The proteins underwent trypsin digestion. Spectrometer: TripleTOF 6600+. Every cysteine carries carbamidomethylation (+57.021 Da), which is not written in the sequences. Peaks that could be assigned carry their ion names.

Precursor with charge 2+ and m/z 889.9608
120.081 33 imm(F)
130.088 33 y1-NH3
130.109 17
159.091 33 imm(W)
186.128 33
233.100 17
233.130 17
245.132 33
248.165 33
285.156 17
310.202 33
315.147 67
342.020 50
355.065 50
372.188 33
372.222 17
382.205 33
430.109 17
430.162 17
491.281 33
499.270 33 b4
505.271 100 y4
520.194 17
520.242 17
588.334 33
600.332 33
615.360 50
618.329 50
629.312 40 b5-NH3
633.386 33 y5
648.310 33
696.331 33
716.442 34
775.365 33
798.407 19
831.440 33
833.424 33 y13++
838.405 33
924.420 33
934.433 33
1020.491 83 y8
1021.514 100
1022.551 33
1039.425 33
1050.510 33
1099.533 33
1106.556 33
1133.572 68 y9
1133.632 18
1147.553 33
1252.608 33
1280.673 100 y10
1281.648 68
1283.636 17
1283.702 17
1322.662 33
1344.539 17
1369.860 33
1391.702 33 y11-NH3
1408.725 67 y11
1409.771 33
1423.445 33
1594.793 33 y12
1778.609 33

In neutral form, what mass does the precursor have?
1777.907 Da, from (m/z − 1.00728) × 2.

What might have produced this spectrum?
LAWQFLEEEKPNFK
Match confidence: 99%

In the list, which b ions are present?
b4.